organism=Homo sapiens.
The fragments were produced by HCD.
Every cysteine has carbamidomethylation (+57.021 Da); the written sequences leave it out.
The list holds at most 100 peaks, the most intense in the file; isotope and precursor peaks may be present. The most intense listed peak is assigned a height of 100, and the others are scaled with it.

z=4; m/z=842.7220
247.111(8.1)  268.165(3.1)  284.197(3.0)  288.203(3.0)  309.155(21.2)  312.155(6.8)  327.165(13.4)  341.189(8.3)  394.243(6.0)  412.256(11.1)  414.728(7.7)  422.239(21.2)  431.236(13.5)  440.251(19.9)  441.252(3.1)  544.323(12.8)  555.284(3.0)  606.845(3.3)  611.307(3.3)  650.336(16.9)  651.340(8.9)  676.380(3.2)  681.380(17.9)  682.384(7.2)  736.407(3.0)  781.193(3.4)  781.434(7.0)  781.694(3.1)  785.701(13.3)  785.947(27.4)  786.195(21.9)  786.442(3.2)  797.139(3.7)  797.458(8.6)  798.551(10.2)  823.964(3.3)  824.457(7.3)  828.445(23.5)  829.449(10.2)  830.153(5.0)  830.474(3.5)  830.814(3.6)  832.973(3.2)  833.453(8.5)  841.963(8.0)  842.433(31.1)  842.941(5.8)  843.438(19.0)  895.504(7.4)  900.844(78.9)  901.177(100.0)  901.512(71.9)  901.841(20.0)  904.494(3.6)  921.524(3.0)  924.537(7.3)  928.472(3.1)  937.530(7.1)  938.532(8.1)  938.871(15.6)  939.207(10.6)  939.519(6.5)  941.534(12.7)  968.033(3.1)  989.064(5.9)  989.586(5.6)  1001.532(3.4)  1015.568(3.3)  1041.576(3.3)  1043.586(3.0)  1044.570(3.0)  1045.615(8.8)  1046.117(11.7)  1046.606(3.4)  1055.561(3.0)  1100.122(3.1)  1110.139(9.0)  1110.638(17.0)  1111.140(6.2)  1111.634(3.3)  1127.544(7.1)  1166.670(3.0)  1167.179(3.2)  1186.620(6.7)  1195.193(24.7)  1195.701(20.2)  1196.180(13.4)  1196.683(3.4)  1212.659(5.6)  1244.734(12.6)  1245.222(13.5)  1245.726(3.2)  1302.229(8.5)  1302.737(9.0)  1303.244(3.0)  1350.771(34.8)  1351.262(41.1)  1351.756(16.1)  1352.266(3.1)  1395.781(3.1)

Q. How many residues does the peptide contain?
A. 32 residues long.

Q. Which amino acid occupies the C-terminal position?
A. The residue is arginine (R).

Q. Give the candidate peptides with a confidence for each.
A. DLPGATLPDVGLELEVRPLAVTGLIFHLGQAR [99%]

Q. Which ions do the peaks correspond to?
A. 901.177 [y25+++ 13C]; 900.844 [y25+++]; 901.512 [y25+++ 13C2]; 1351.262 [y25++ 13C]; 1350.771 [y25++]; 785.947 [y30++++ 13C]; 1195.193 [y22++]; 828.445 [y7+]; 786.195 [y30++++ 13C2]; 1195.701 [y22++ 13C]; 901.841 [y25+++ 13C3]; 440.251 [PGATL internal]; 681.380 [y6+]; 1110.638 [y20++ 13C]; 1351.756 [y25++ 13C2]; 938.871 [y26+++ 13C]; 431.236 [y4+]; 327.165 [PGAT internal]; 785.701 [y30++++]; 544.323 [y5+]; 941.534 [y8+]; 1244.734 [y23++]; 1046.117 [y19++ 13C]; 939.207 [y26+++ 13C2]; 829.449 [y7+ 13C]; 1302.737 [y24++ 13C]; 1110.139 [y20++]; 1045.615 [y19++]; 1302.229 [y24++]; 341.189 [y6++]; 938.532 [y26+++]; 414.728 [y7++]; 924.537 [y17++]; 682.384 [y6+ 13C]; 312.155 [PDV internal]; 1111.140 [y20++ 13C2]; 989.064 [y18++]; 830.153 [y23+++]; 797.139 [y22+++]; 1111.634 [y20++ 13C3]; 606.845 [y11++]; 611.307 [PDVGLE internal]; 1041.576 [b30+++]; 786.442 [y30++++ 13C3]; 1167.179 [y21++ 13C]; 441.252 [PGATL internal 13C]; 1352.266 [y25++ 13C3]; 268.165 [LPG internal]; 1166.670 [y21++]; 1303.244 [y24++ 13C2]; 555.284 [b6+]; 284.197 [LAV internal]